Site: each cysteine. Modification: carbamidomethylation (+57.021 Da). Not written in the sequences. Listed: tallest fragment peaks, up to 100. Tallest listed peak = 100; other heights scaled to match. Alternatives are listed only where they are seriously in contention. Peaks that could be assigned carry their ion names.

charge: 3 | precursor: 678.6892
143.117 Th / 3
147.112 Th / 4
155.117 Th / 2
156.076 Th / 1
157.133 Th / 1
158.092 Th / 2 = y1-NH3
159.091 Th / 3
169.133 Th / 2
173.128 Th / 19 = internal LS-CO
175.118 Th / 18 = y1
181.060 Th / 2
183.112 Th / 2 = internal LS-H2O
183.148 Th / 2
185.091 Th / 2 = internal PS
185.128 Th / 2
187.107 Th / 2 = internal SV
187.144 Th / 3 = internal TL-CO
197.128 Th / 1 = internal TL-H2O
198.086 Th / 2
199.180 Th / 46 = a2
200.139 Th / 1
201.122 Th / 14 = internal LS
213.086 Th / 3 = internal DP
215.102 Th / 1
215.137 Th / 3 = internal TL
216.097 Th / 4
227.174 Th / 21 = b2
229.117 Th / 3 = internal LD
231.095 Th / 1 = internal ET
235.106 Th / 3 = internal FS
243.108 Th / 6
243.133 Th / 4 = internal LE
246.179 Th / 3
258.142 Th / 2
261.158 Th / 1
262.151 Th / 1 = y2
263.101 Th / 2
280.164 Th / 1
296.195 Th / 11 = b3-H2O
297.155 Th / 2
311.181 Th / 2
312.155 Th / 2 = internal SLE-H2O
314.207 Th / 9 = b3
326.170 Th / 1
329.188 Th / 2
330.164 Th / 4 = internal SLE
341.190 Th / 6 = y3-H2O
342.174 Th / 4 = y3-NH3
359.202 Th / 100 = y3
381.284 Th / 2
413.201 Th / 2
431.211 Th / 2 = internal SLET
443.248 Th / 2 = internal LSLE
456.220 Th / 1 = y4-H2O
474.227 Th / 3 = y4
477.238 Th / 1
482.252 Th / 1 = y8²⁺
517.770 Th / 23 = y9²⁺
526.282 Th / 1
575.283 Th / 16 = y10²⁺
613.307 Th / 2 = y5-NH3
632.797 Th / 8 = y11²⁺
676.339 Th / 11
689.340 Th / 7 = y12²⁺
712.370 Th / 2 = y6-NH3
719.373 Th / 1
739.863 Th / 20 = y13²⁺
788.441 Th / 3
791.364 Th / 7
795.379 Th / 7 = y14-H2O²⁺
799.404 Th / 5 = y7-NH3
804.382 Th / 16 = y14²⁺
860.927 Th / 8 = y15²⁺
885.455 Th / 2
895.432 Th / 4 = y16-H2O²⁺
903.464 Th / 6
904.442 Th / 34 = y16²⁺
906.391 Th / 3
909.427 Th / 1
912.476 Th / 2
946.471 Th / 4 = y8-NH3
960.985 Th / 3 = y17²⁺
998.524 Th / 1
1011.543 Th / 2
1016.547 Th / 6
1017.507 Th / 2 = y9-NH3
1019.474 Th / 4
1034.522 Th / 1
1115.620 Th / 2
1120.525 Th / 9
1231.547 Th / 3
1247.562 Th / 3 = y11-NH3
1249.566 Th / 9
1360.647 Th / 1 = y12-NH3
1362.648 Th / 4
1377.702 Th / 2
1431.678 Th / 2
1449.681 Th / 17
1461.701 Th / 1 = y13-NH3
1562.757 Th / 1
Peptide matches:
1. LLSLETLDDAFSVRDPSR (confidence 0.99)
PTMs: none
Formula: C88H144N24O31
Calculated mass: 2033.0429 Da
Matched intensity: 74%
Backbone bonds with an ion: 14 of 17
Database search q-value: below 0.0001
Taxon: Phaeodactylum tricornutum
Residues the ladder does not order: F11-R14

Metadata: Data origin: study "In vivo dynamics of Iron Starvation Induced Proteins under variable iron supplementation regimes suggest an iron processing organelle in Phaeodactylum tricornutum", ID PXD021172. Source organism: Phaeodactylum tricornutum. Sample details: material: cells. Protease used: trypsin. Acquisition was done on Q Exactive Plus.